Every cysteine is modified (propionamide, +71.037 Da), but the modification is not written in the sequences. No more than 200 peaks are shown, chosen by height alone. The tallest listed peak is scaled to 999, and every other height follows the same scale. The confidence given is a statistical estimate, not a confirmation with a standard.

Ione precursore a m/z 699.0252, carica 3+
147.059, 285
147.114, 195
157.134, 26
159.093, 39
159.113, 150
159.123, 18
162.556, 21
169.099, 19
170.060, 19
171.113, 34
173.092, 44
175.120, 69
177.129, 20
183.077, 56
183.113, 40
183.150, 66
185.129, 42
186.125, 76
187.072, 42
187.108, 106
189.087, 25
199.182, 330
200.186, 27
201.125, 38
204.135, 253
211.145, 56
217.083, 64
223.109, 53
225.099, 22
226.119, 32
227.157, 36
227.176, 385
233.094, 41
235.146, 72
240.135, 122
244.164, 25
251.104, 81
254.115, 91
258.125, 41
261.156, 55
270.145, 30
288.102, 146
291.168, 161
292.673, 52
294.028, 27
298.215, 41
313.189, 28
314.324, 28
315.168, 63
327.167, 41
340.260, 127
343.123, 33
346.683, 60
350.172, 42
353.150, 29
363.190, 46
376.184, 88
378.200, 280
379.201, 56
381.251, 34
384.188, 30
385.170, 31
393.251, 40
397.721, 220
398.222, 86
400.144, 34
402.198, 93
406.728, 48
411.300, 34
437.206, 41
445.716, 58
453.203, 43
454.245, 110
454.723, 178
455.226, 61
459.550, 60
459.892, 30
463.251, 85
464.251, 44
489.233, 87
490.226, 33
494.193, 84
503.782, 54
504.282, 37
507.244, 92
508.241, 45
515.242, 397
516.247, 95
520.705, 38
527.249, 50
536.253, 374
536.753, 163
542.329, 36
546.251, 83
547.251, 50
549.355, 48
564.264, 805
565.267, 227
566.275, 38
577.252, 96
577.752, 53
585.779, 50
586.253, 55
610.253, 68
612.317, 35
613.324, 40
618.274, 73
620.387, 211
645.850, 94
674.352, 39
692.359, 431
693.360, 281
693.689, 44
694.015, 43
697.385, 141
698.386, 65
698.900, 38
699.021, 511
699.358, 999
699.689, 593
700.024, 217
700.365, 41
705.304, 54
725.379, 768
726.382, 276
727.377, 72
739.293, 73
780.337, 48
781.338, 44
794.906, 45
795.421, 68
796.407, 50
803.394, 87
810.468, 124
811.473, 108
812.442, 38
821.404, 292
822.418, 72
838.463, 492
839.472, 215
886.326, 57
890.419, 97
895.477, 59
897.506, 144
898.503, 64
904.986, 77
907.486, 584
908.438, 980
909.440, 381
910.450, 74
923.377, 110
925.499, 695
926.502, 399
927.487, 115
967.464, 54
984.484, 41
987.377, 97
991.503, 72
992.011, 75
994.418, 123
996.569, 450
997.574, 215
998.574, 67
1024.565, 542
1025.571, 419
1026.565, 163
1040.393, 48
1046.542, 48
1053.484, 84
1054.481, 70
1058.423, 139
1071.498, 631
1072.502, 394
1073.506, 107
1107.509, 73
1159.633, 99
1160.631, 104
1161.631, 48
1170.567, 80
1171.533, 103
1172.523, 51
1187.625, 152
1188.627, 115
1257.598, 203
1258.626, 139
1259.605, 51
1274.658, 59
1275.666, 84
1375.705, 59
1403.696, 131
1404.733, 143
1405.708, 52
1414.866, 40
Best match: [Acetyl]-ACARPLISVYSEKGESSGK
Probability: 99%
Modified residues: acetylation on the N-terminus
Monoisotopic mass: 2094.0416 Da
Mass error: +5.8 ppm
Ions assigned:
mz,ion
147.114,y1
183.113,int. IS-H2O
183.150,int. PL-CO
186.125,y2-H2O
187.072,int. GE
187.108,y2-NH3
189.087,int. SE-CO
199.182,int. LI-CO
200.186,int. LI-CO 13C
201.125,int. IS
204.135,y2
211.145,int. PL
217.083,int. SE
223.109,int. YS-CO
227.176,int. LI
233.094,int. YS-H2O
251.104,int. YS
258.125,b4++
288.102,b2
291.168,y3
315.168,int. EKG
346.683,y7++
350.172,int. SVY
363.190,b6++
378.200,y4
379.201,y4 13C
402.198,y8-H2O++
437.206,int. SVYS
445.716,y9-H2O++
454.245,b8-H2O++
454.723,y9++
455.226,y9++ 13C
463.251,b8++
489.233,y5-H2O
503.782,b9-H2O++
504.282,b9-H2O++ 13C
507.244,y5
508.241,int. YSEK
515.242,b4
516.247,b4 13C
527.249,y10-H2O++
536.253,y10++
536.753,y10++ 13C
546.251,y6-H2O
547.251,y6-H2O 13C
564.264,y6
565.267,y6 13C
566.275,y6 13C2
674.352,y7-H2O
692.359,y7
693.360,y7 13C
697.385,a6
698.386,a6 13C
699.021,p+++
699.358,p+++ 13C
699.689,p+++ 13C2
700.024,p+++ 13C3
725.379,b6
726.382,b6 13C
794.906,b14++
803.394,y8-H2O
810.468,a7
811.473,a7 13C
821.404,y8
838.463,b7
839.472,b7 13C
890.419,y9-H2O
895.477,y17-H2O++
897.506,a8
898.503,a8 13C
907.486,b8-H2O
908.438,y9
909.440,y9 13C
910.450,y9 13C2
925.499,b8
926.502,b8 13C
991.503,y18++
992.011,y18++ 13C
996.569,a9
997.574,a9 13C
998.574,a9 13C2
1024.565,b9
1025.571,b9 13C
1026.565,b9 13C2
1053.484,y10-H2O
1054.481,y10-H2O 13C
1071.498,y10
1072.502,y10 13C
1073.506,y10 13C2
1159.633,a10
1160.631,a10 13C
1161.631,a10 13C2
1170.567,y11
1187.625,b10
1188.627,b10 13C
1257.598,y12
1274.658,b11
1275.666,b11 13C
1375.705,a12
1403.696,b12

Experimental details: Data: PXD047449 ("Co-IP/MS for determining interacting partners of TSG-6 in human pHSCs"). The sample was sourced from Homo sapiens. For digestion, trypsin was used. Fragmentation was carried out by HCD, with Orbitrap Fusion as the instrument.